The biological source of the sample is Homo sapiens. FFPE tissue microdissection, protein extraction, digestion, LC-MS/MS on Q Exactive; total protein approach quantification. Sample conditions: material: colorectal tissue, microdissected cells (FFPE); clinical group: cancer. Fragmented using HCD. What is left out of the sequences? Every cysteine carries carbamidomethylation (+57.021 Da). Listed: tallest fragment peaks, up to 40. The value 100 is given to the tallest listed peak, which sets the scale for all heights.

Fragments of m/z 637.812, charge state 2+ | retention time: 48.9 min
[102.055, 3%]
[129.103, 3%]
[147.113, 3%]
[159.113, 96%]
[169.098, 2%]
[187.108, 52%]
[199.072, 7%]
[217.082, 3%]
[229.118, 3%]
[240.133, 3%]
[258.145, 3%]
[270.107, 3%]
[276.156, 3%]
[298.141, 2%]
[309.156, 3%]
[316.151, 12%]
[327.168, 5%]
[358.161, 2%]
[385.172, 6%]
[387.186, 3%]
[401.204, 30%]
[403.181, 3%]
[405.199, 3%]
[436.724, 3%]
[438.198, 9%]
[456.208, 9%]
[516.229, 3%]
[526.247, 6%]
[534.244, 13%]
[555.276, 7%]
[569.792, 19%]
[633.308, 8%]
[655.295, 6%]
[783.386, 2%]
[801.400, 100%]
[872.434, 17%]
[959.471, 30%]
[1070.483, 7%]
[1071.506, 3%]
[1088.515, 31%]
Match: SVESAPAVEEEK, 99%
Formula: C53H87N13O23; Monoisotopic mass: 1273.6038 Da; Backbone bonds with an ion: 9 of 11; Species: Homo sapiens; Neutral mass: 1273.609 Da
Labelled peaks:
[102.055, 3%] [Imm-E]
[129.103, 3%] [y1-H2O]
[147.113, 3%] [y1]
[159.113, 96%] [a2]
[169.098, 2%] [b2-H2O]
[187.108, 52%] [b2]
[199.072, 7%] [internal-ES-H2O]
[217.082, 3%] [internal-ES]
[229.118, 3%] [internal-VE]
[240.133, 3%] [internal-APA]
[258.145, 3%] [y2-H2O]
[270.107, 3%] [?]
[276.156, 3%] [y2]
[298.141, 2%] [b3-H2O]
[309.156, 3%] [?]
[316.151, 12%] [b3]
[327.168, 5%] [internal-SAPA]
[358.161, 2%] [internal-VEE]
[385.172, 6%] [b4-H2O]
[387.186, 3%] [y3-H2O]
[401.204, 30%] [y7++]
[403.181, 3%] [b4]
[405.199, 3%] [y3]
[436.724, 3%] [y8++]
[438.198, 9%] [?]
[456.208, 9%] [b5-H2O]
[516.229, 3%] [y4-H2O]
[526.247, 6%] [?]
[534.244, 13%] [y4]
[555.276, 7%] [?]
[569.792, 19%] [?]
[633.308, 8%] [y5]
[655.295, 6%] [internal-PAVEEE]
[783.386, 2%] [y7-H2O]
[801.400, 100%] [y7]
[872.434, 17%] [y8]
[959.471, 30%] [y9]
[1070.483, 7%] [?]
[1071.506, 3%] [?]
[1088.515, 31%] [y10]